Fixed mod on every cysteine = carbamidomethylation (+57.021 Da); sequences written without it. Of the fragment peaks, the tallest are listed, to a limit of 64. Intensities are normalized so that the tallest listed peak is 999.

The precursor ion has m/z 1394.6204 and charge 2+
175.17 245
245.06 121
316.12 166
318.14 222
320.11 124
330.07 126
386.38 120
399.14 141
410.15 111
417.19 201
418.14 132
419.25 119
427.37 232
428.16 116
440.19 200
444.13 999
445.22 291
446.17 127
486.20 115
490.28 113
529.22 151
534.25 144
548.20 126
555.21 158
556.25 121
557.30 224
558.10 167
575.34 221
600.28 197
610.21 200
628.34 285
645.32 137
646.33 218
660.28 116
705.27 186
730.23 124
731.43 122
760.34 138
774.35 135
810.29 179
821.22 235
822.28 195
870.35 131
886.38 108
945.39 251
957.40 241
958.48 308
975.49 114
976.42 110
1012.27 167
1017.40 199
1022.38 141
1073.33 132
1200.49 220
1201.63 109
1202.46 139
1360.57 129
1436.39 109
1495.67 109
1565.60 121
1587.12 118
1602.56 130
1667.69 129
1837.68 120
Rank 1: TTDVTGAIESFTADDGSVAEM[Oxidation]VMPGDR - 70%; else TTDVTGAIESFTADDGSVAEMVM[Oxidation]PGDR - 15%
Protein match: Elongation factor Tu (tuf, Q118Z2)
Position in protein: 345-371
Protein's organism: Trichodesmium erythraeum
Peaks accounted for, taking the likeliest candidate: 444.13 is y4; 958.48 is b10-NH3; 445.22 is y4 iso1; 628.34 is b7-H2O; 175.17 is y1 or a2; 957.40 is b10-H2O; 557.30 is b6-H2O or y5-H2O; 318.14 is b3; 575.34 is y5 or b6; 646.33 is b7; 417.19 is b4; 399.14 is b4-H2O; 870.35 is b9-H2O; 330.07 is y3-NH3; 1565.60 is y15; 975.49 is b10; 490.28 is a5

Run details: Sample origin: Trichodesmium erythraeum IMS101. Conditions of this sample: strain: IMS101. Proteolysis was carried out with trypsin. Instrument = Orbitrap Fusion. Low-resolution MS/MS; allow 0.5 m/z on fragment masses.